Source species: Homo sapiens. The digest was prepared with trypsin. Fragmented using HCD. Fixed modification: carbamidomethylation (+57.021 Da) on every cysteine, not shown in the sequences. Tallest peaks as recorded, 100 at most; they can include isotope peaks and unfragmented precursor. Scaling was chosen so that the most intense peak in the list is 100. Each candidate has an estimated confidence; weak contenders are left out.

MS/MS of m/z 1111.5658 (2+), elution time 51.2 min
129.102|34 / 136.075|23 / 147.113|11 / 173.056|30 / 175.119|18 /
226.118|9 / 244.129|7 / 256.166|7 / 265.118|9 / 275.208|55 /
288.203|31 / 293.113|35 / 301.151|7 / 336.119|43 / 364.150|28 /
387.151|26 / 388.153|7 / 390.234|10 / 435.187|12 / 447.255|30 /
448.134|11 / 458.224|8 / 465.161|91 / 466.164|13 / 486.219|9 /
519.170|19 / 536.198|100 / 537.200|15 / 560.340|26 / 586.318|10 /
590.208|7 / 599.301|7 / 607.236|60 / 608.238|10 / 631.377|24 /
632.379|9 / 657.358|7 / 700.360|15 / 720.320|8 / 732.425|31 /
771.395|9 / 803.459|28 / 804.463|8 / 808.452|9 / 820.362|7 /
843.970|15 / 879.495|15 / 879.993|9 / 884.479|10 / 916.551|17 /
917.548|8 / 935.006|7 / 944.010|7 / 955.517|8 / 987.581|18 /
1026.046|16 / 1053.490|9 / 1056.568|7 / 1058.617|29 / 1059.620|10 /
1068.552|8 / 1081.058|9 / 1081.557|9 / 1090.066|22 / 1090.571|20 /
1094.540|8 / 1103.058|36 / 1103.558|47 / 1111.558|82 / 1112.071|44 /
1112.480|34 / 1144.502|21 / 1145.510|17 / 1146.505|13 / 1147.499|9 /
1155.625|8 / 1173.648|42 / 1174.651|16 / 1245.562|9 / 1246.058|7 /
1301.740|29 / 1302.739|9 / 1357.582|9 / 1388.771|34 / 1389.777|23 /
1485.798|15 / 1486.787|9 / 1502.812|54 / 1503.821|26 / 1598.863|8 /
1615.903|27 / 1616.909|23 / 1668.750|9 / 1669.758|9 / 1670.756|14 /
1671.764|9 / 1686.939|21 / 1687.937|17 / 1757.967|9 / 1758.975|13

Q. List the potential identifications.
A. [Carbamyl]-EYEAALNSKDAALATALGDKK [0.99]

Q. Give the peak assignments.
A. 147.113 -> y1 +K | 275.208 -> y2 +K | 390.234 -> y3 +D | 447.255 -> y4 +G | 560.340 -> y5 +L | 631.377 -> y6 +A | 732.425 -> y7 +T | 803.459 -> y8 +A | 916.551 -> y9 +L | 987.581 -> y10 +A | 1058.617 -> y11 +A | 1173.648 -> y12 +D | 1301.740 -> y13 +K | 1388.771 -> y14 +S | 1502.812 -> y15 +N | 1615.903 -> y16 +L | 808.452 -> y16^2 | 1686.939 -> y17 +A | 843.970 -> y17^2 | 1757.967 -> y18 +A | 879.495 -> y18^2 | 944.010 -> y19^2 +E | 173.056 -> b1 +[Carbamyl]-E | 336.119 -> b2 +Y | 465.161 -> b3 +E | 536.198 -> b4 +A | 607.236 -> b5 +A | 720.320 -> b6 +L | 129.102 -> y1-18 | 1155.625 -> y12-18 | 1485.798 -> y15-17 | 1598.863 -> y16-17 | 935.006 -> y19-18^2 | 1103.058 -> prec-17^2 | 244.129 -> internal KD | 256.166 -> internal AAL | 265.118 -> internal YE-28 | 293.113 -> internal YE | 301.151 -> internal GDK | 364.150 -> internal YEA | 435.187 -> internal YEAA | 136.075 -> imm. Y | 466.164 -> b3 M+1 | 537.200 -> b4 M+1 | 608.238 -> b5 M+1 | 632.379 -> y6 M+1 | 804.463 -> y8 M+1 | 879.993 -> y18^2 M+1 | 917.548 -> y9 M+1 | 1059.620 -> y11 M+1 | 1103.558 -> prec-17^2 M+1 | 1174.651 -> y12 M+1 | 1302.739 -> y13 M+1 | 1389.777 -> y14 M+1 | 1503.821 -> y15 M+1 | 1616.909 -> y16 M+1 | 1687.937 -> y17 M+1 | 1758.975 -> y18 M+1

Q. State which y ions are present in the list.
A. y1, y2, y3, y4, y5, y6, y7, y8, y9, y10, y11, y12, y13, y14, y15, y16, y17, y18 and y19.

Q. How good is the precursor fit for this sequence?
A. The mass error is -2.5 ppm, as the calculated m/z is 1111.5686.